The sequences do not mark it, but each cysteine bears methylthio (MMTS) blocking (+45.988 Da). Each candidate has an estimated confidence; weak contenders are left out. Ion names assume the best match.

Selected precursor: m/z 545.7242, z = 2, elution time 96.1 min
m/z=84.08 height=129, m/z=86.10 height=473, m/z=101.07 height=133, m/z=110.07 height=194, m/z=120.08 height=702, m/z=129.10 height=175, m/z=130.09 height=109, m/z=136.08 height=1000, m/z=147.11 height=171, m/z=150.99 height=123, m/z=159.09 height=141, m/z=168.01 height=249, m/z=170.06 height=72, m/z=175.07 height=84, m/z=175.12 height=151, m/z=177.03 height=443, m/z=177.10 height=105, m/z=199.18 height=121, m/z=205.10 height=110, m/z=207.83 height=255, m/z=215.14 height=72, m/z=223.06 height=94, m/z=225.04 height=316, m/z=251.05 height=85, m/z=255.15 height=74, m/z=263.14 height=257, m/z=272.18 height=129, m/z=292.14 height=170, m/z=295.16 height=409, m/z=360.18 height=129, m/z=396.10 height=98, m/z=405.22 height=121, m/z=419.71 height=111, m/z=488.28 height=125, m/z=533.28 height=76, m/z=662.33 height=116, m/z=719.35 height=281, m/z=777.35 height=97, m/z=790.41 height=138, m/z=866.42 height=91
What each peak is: 168.01 y1 | 225.04 y2 | 292.14 b3 | 405.22 b4 | 533.28 b5 | 662.33 b6 | 719.35 b7 | 360.18 b7^2 | 866.42 b8 | 86.10 imm L/I | 101.07 imm Q | 110.07 imm H | 120.08 imm F
Proposed sequence: PGHLQEGFGC
Conf.: very high, 99%
PTMs: only the fixed ones | Calculated mass: 1089.4372 Da | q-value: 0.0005 | Taxon: Mus musculus | Stretches of unproven order: P1-H3

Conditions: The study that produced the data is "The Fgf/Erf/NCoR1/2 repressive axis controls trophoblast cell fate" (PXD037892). Sampled organism(s): Mus musculus. The study asks how Fgf/Erk signalling inhibition in mouse trophoblast stem cells turns the repressor Erf into a partner of the NCoR1/2 co-repressor complex to drive differentiation. Flag-tagged Erf or Tbl1x was pulled down from nuclear extracts of PD0325901-treated cells and interactors were identified by mass spectrometry. These two runs are Tbl1x-3xFlag pull-downs after PD treatment. Experimental condition: strain: TSGFP trophoblast stem cell line; material: trophoblast stem cells; genotype: Tbl1x-3xFlag overexpression; treatment: PD0325901; dose: 3 µM; extract: anti-FLAG co-immunoprecipitation of nuclear extract, on-bead digest; method: Q Exactive HF. The protease used was trypsin. Fragmented using HCD.